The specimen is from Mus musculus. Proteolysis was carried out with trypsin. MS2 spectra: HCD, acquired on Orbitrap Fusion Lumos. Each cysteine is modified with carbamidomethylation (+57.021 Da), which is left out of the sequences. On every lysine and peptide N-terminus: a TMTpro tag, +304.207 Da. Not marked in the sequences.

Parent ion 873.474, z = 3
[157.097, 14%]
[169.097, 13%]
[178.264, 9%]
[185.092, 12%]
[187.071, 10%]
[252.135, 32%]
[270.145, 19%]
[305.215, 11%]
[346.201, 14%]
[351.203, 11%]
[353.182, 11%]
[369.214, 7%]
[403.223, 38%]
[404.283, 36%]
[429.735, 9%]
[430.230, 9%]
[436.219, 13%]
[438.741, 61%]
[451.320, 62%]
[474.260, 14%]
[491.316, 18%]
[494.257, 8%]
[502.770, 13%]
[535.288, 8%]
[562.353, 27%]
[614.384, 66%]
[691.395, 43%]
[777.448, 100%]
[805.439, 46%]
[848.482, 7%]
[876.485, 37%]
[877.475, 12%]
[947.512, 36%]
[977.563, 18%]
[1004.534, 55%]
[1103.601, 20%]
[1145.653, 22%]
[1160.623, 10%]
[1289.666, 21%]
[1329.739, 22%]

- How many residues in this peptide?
  Its length is 20 residues.

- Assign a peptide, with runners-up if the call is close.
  {"VSAENAAGVGEPSPATVYYK": "near certain, 99%"}

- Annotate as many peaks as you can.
  157.097,GV internal
169.097,PA internal
185.092,PS internal
187.071,GE internal
252.135,PAT-H2O internal
270.145,PAT internal
305.215,tag ion
353.182,PSPA internal
369.214,PATV internal
404.283,b1+
451.320,y1+
491.316,b2+
562.353,b3+
614.384,y2+
691.395,b4+
777.448,y3+
805.439,b5+
947.512,b7+
977.563,y5+
1004.534,b8+
1103.601,b9+
1145.653,y7+
1160.623,b10+
1289.666,b11+
1329.739,y9+